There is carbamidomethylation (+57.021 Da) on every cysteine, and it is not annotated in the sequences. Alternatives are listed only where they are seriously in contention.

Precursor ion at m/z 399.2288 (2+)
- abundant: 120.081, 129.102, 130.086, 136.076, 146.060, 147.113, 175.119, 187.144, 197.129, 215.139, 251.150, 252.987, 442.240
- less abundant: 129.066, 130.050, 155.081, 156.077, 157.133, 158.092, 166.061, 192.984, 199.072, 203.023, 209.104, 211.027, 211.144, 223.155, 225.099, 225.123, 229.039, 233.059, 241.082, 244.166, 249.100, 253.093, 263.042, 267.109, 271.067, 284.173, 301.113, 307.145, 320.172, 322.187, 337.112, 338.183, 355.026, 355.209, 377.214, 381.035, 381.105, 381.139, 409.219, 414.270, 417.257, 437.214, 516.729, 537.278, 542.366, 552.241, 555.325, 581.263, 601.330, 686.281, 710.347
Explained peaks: y1-H2O at 129.102, y1-NH3 at 130.086, y1 at 147.113, a2 at 215.139, b2-H2O at 225.123, y2 at 284.173, y3-NH3 at 338.183, y3 at 355.209, y4 at 442.240, y5 at 555.325
Matches:
- ELLSAHK | 0.99
Modifications: none | Calculated mass: 796.4443 Da | Mass error: -1.6 ppm | Matched intensity: 24% | Bonds covered: 5 of 6 | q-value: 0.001 | Species: Homo sapiens | Order taken from the database: E1-L2

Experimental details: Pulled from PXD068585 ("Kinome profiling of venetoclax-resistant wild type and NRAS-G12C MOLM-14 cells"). The sample originates from Homo sapiens. Sample conditions: strain: MOLM-14; material: cells; genotype: NRAS G12C; extract: multiplexed kinase inhibitor bead enrichment. Protein cleavage by trypsin. Spectra from Q Exactive HF, fragmentation method HCD.